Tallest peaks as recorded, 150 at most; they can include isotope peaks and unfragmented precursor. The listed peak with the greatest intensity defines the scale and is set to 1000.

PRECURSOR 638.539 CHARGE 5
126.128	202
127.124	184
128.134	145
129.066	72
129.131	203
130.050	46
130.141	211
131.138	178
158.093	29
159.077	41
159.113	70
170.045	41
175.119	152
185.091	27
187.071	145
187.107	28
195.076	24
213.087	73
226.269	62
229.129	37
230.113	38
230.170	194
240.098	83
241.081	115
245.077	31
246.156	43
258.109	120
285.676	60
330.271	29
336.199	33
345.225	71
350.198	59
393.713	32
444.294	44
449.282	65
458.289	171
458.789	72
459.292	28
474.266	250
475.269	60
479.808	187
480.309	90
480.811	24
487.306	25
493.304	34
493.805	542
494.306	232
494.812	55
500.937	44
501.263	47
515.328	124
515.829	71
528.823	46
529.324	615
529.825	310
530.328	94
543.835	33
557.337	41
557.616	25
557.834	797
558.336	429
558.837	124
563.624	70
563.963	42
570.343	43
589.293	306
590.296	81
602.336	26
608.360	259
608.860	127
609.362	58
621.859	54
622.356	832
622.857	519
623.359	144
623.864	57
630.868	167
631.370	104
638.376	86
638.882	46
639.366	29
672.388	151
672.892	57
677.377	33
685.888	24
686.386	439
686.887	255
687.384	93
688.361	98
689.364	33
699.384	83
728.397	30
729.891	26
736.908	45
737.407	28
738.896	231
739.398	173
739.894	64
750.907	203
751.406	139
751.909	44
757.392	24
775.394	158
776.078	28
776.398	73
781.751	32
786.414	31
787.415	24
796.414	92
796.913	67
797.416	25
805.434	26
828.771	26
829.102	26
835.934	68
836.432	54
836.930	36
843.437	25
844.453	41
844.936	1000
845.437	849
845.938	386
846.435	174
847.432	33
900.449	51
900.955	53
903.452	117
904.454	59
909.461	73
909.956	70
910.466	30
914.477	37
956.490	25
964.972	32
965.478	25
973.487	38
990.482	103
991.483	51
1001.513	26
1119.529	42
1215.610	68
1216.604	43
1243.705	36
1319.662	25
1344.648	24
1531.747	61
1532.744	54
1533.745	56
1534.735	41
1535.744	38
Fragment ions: y1 +R = 175.119; y2 +A = 246.156; y3 +V = 345.225; y4 +E = 474.266; y5 +D = 589.293; y6 +V = 688.361; y7 +S = 775.394; y9 +GA = 903.452; y10 +S = 990.482; y11 +E = 1119.529; y12++ +K[+229.1629] = 738.896; y13++ +D = 796.414; y14++ +P = 844.936; y14+++ = 563.624; y15++ +E = 909.461; y16++ +Q = 973.487; b5++ = 458.289; b6++ +A = 493.805; b7++ +A = 529.324; b8++ +G = 557.834; b9 +E = 1243.705; b9++ = 622.356; b10++ +Q = 686.386; b11++ +E = 750.907; b17+++ = 781.751; b18+++ +A = 805.434; y1-NH3 = 158.093; y2-NH3 = 229.129; y12-H2O++ = 729.891; y14-H2O++ = 835.934; y15-H2O++ = 900.449; y16-NH3++ = 964.972; b5-H2O++ = 449.282; b10-H2O++ = 677.377; internal AG = 129.066; internal SA = 159.077; internal SV-CO = 159.113; internal PS = 185.091; internal GE = 187.071; internal SV = 187.107; internal PD = 213.087; internal SAA = 230.113; internal EQ-H2O = 240.098; internal DE = 245.077; internal EQ = 258.109; internal K[+229.1629]E = 487.306; internal PDK[+229.1629] = 570.343; internal DK[+229.1629]E = 602.336; internal DK[+229.1629]ES = 689.364; internal EPDK[+229.1629] = 699.384; internal PDK[+229.1629]ES = 786.414; internal PDK[+229.1629]ESG = 843.437; intact tag = 230.170; tag reporter = 126.128; tag reporter = 127.124; tag reporter = 128.134; tag reporter = 129.131; tag reporter = 130.141; tag reporter = 131.138; b5++ iso1 = 458.789; b5++ iso2 = 459.292; y4 iso1 = 475.269; b6++ iso1 = 494.306; b6++ iso2 = 494.812; b7++ iso1 = 529.825; b7++ iso2 = 530.328; b8++ iso1 = 558.336; b8++ iso2 = 558.837; y14+++ iso1 = 563.963; y5 iso1 = 590.296; b9++ iso1 = 622.857; b9++ iso2 = 623.359; b9++ iso3 = 623.864; b10++ iso1 = 686.887; b10++ iso2 = 687.384; y12++ iso1 = 739.398; y12++ iso2 = 739.894; b11++ iso1 = 751.406; b11++ iso2 = 751.909; y7 iso1 = 776.398; internal PDK[+229.1629]ES iso1 = 787.415; y13++ iso1 = 796.913; y13++ iso2 = 797.416; y14-H2O++ iso1 = 836.432; y14-H2O++ iso2 = 836.930; y14++ iso1 = 845.437; y14++ iso2 = 845.938; y14++ iso3 = 846.435; y15-H2O++ iso1 = 900.955; y9 iso1 = 904.454; y15++ iso1 = 909.956; y15++ iso2 = 910.466; y16-NH3++ iso1 = 965.478; y10 iso1 = 991.483
Matches:
- [+229.1629]-SK[+229.1629]GPSAAGEQEPDK[+229.1629]ESGASVDEVAR | 99%
Explained intensity: 81% | Bonds covered: 20 of 24 | Protein match: Methionine aminopeptidase 2 (METAP2, P50579) | Protein's organism: Homo sapiens | Residues the ladder does not order: S1-S5

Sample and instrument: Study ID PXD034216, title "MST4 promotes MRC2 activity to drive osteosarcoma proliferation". Sample from Homo sapiens. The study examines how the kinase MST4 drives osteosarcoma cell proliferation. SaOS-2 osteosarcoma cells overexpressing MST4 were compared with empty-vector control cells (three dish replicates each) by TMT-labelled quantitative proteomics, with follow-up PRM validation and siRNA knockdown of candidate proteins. Sample details: strain: SaOS-2; material: osteosarcoma cells; tmt mix: MST4 overexpression and empty vector control, three replicates each. Proteins were subjected to digestion with trypsin. Peptides were fragmented with HCD and the spectra were recorded on Orbitrap Fusion.